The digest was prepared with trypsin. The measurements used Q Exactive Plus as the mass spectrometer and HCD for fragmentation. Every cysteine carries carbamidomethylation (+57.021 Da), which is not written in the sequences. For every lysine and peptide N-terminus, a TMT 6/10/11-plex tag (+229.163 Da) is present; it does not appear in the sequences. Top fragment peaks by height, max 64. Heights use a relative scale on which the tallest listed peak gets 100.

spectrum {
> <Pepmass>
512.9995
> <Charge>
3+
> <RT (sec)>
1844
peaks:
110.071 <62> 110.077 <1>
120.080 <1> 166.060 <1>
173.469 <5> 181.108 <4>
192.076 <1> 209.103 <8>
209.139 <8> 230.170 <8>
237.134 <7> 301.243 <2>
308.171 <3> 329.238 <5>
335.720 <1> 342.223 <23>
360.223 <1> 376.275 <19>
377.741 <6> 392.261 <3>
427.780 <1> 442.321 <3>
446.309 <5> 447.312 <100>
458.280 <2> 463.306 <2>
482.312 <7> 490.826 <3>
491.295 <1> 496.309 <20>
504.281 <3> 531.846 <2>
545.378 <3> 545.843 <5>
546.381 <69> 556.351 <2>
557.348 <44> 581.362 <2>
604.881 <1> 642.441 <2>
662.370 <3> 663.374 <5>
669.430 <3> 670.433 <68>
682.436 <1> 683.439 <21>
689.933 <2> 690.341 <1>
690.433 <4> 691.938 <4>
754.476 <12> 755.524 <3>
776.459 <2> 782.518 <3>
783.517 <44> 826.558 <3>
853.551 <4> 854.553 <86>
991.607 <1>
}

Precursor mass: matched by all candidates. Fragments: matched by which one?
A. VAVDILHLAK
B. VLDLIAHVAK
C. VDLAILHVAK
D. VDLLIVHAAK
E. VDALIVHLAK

Best fit: B

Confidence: 0.99
Ion assignments: imm H at 110.071; internal AH-CO at 181.108; internal AH at 209.103; internal HV-CO at 209.139; tag ion at 230.170; internal HV at 237.134; a1 at 301.243; internal AHV at 308.171; b1 at 329.238; y4^2 at 342.223; y1 at 376.275; y5^2 at 377.741; b2 at 442.321; y2 at 447.312; y7-NH3^2 at 482.312; y7^2 at 490.826; b7^2 at 496.309; b8^2 at 545.843; y3 at 546.381; b3 at 557.348; b9^2 at 581.362; y9^2 at 604.881; a4 at 642.441; b4 at 670.433; y4 at 683.439; y5 at 754.476; a5 at 755.524; b5 at 783.517; a6 at 826.558; b6 at 854.553; b7 at 991.607